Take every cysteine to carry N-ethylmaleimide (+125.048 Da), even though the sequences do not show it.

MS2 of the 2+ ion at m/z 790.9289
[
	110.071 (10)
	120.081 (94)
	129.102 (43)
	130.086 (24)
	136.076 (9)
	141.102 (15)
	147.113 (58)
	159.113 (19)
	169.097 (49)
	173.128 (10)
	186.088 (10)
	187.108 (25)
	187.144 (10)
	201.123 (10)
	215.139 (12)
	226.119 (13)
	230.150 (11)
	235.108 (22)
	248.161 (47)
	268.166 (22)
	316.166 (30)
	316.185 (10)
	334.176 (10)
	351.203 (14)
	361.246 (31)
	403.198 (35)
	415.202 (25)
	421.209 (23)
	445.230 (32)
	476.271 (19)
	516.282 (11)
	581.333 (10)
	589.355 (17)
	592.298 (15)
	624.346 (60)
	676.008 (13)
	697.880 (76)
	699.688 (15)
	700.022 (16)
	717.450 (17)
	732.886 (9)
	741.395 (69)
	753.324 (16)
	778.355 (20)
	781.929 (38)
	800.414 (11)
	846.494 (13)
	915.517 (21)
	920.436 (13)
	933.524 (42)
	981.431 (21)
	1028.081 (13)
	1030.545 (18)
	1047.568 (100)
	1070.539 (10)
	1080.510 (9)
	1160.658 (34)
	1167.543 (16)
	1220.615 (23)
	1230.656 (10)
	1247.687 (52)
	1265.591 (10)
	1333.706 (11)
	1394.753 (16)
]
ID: VSFSINSEKLDLTK
Match probability: 99%
Mods: none; Elemental formula: C70H117N17O24; Monoisotopic mass: 1579.8457 Da; Precursor error: -1.6 ppm; Matched intensity: 77%; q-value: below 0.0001; Precursor neutral mass: 1579.843 Da
Identified fragments:
[
	110.071 (10) = unassigned
	120.081 (94) = immonium F
	129.102 (43) = y1-H2O
	130.086 (24) = y1-NH3
	136.076 (9) = unassigned
	141.102 (15) = unassigned
	147.113 (58) = y1
	159.113 (19) = a2
	169.097 (49) = b2-H2O
	173.128 (10) = int. SI-CO
	186.088 (10) = unassigned
	187.108 (25) = b2
	187.144 (10) = int. LT-CO
	201.123 (10) = int. SI
	215.139 (12) = int. LT
	226.119 (13) = unassigned
	230.150 (11) = y2-H2O
	235.108 (22) = int. SF
	248.161 (47) = y2
	268.166 (22) = unassigned
	316.166 (30) = b3-H2O
	316.185 (10) = unassigned
	334.176 (10) = b3
	351.203 (14) = unassigned
	361.246 (31) = y3
	403.198 (35) = b4-H2O
	415.202 (25) = unassigned
	421.209 (23) = b4
	445.230 (32) = unassigned
	476.271 (19) = y4
	516.282 (11) = b5-H2O
	581.333 (10) = unassigned
	589.355 (17) = y5
	592.298 (15) = unassigned
	624.346 (60) = y11++
	676.008 (13) = unassigned
	697.880 (76) = y12++
	699.688 (15) = unassigned
	700.022 (16) = unassigned
	717.450 (17) = y6
	732.886 (9) = y13-NH3++
	741.395 (69) = y13++
	753.324 (16) = unassigned
	778.355 (20) = unassigned
	781.929 (38) = precursor-H2O++
	800.414 (11) = unassigned
	846.494 (13) = y7
	915.517 (21) = y8-H2O
	920.436 (13) = unassigned
	933.524 (42) = y8
	981.431 (21) = unassigned
	1028.081 (13) = unassigned
	1030.545 (18) = y9-NH3
	1047.568 (100) = y9
	1070.539 (10) = unassigned
	1080.510 (9) = unassigned
	1160.658 (34) = y10
	1167.543 (16) = unassigned
	1220.615 (23) = b11
	1230.656 (10) = y11-NH3
	1247.687 (52) = y11
	1265.591 (10) = unassigned
	1333.706 (11) = b12
	1394.753 (16) = y12
]

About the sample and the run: Sample: Drosophila melanogaster. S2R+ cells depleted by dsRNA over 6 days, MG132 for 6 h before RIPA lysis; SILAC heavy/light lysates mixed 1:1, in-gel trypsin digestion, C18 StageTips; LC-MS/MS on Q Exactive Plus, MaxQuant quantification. Conditions of this sample: strain: S2R+; material: cells; genotype: control knockdown (lacZ dsRNA). Peptides were produced with trypsin as the protease. Instrument and fragmentation method: Q Exactive Plus, HCD.